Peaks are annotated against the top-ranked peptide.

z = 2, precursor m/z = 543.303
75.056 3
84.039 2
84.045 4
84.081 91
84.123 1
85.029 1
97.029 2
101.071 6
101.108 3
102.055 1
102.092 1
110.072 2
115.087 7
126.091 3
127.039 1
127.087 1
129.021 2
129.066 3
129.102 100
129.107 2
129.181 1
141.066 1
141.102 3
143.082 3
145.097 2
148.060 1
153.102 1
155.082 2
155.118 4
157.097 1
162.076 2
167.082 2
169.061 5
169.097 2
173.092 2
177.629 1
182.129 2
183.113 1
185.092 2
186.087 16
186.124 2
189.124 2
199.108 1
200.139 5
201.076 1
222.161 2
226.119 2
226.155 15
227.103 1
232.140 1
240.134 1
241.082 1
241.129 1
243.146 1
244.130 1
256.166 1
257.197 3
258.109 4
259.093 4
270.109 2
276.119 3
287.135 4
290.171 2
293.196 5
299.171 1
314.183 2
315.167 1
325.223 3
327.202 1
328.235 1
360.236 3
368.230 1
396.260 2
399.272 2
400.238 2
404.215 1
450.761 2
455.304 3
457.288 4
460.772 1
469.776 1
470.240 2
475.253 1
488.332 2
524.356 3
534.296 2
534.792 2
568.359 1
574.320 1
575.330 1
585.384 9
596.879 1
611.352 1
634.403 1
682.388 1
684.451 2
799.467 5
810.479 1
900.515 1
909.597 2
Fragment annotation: 148.060 -> y1 +E | 276.119 -> y2 +Q | 404.215 -> y3 +K | 475.253 -> y4 +A | 574.320 -> y5 +V | 799.467 -> y7 +PK | 400.238 -> y7^2 | 900.515 -> y8 +T | 450.761 -> y8^2 | 186.087 -> b2 +GQ | 287.135 -> b3 +T | 611.352 -> b6 +PKV | 682.388 -> b7 +A | 810.479 -> b8 +K | 469.776 -> b9^2 +Q | 258.109 -> y2-H2O | 259.093 -> y2-NH3 | 169.061 -> b2-NH3 | 270.109 -> b3-NH3 | 460.772 -> b9-H2O^2 | 534.296 -> p-H2O^2 | 534.792 -> p-NH3^2 | 84.045 -> Imm-E-H2O | 84.081 -> Imm-K-NH3 | 101.071 -> Imm-Q | 101.108 -> Imm-K | 102.055 -> Imm-E
Sequence: GQTPKVAKQE
Confidence: 90%
PTMs: none; Theoretical neutral mass: 1084.5877 Da; Bonds covered: 7 of 9; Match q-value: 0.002; Protein match: Ubiquitin-like FUBI-ribosomal protein eS30 fusion protein (FAU, P62861); Taxon: Homo sapiens; Measured neutral mass: 1084.591 Da

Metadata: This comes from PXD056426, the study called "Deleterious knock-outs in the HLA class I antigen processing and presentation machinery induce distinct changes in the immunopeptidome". Organism: Homo sapiens. Conditions of this sample: strain: HAP1; material: cultured cells; extract: HLA class I immunopeptides (W6/32 immunoprecipitation). No digest: the peptides were measured without adding a protease. The instrument in this experiment was Q Exactive HF; ions were fragmented by HCD.